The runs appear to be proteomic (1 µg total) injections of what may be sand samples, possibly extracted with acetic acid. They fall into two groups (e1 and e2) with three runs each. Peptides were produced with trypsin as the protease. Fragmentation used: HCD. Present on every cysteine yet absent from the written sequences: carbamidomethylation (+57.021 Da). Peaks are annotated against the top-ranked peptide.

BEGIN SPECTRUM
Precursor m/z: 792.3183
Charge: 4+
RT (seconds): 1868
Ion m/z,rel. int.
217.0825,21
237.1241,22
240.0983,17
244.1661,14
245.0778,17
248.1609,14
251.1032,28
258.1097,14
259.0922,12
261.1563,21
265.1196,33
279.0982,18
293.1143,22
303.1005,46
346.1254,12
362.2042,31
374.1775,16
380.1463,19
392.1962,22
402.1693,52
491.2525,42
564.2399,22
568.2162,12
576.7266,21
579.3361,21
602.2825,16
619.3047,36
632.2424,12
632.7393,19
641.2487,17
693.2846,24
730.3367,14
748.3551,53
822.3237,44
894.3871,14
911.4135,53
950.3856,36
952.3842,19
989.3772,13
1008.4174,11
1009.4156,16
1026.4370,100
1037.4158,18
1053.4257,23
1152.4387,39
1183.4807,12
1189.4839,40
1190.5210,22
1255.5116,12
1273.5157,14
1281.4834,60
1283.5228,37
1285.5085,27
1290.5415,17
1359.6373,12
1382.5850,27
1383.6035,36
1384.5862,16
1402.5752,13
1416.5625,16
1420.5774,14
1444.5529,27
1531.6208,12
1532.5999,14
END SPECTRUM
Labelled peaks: 248.1609 y2, 362.2042 y3, 491.2525 y4, 619.3047 y5, 748.3551 y6, 911.4135 y7, 1026.4370 y8, 1290.5415 y10, 293.1143 b2, 564.2399 b4, 693.2846 b5, 822.3237 b6, 950.3856 b7, 1037.4158 b8, 1152.4387 b9, 576.7266 b9^2, 1281.4834 b10, 641.2487 b10^2, 1444.5529 b11, 989.3772 b16^2, 237.1241 y4-H2O^2, 602.2825 y5-NH3, 730.3367 y6-H2O, 894.3871 y7-NH3, 1008.4174 y8-H2O, 1009.4156 y8-NH3, 1273.5157 y10-NH3, 1402.5752 y11-NH3, 1531.6208 y12-NH3, 568.2162 b9-NH3^2, 632.2424 b10-H2O^2, 632.7393 b10-NH3^2, 265.1196 a2, 1416.5625 a11, 217.0825 int SE, 240.0983 int EQ-H2O, 245.0778 int DE, 251.1032 int YS, 258.1097 int EQ, 259.0922 int EE, 279.0982 int YD, 346.1254 int SEE, 380.1463 int EYS
Assignment: YERDEEQSDEYSSEETYDYEQENTK - 0.99
Modifications: none
Molecular formula: C131H184N32O60
Calculated mass: 3165.2331 Da
Precursor mass error: +3.5 ppm
Explained intensity: 68%
Measured neutral mass: 3165.244 Da
Residues the ladder does not order: Y1-E2, R3-D4, S12-E15, T24-K25